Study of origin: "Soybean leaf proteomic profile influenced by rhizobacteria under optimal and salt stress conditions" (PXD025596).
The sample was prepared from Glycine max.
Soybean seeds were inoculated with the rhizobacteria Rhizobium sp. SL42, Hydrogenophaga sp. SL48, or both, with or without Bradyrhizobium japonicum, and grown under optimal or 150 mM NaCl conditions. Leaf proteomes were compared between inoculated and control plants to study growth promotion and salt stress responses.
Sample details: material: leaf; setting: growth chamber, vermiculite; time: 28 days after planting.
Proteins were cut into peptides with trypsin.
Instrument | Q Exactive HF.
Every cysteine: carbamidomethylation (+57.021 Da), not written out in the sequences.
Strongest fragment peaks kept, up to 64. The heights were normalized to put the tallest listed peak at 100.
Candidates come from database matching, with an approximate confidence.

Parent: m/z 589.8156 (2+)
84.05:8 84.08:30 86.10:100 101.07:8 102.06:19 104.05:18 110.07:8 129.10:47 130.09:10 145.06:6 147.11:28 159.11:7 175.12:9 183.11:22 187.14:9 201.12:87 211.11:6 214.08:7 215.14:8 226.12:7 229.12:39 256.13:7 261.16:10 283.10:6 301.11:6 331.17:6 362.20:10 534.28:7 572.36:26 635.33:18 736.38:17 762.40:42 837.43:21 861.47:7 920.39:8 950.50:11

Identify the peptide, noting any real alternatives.
EVLTTTTATNK (confidence 99%)

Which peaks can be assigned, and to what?
147.11 (y(1)), 261.16 (y(2)), 362.20 (y(3)), 534.28 (y(5)), 635.33 (y(6)), 736.38 (y(7)), 837.43 (y(8)), 950.50 (y(9)), 229.12 (b(2)), 129.10 (y(1)-H2O), 130.09 (y(1)-NH3), 211.11 (b(2)-H2O), 102.06 (a(1)), 201.12 (a(2)), 187.14 (int(LT-CO)), 215.14 (int(LT)), 84.05 (E-H2O immonium), 84.08 (K-NH3 immonium), 86.10 (L/I immonium)

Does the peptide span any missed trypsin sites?
None were missed.

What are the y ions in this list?
y1, y2, y3, y5, y6, y7, y8 and y9.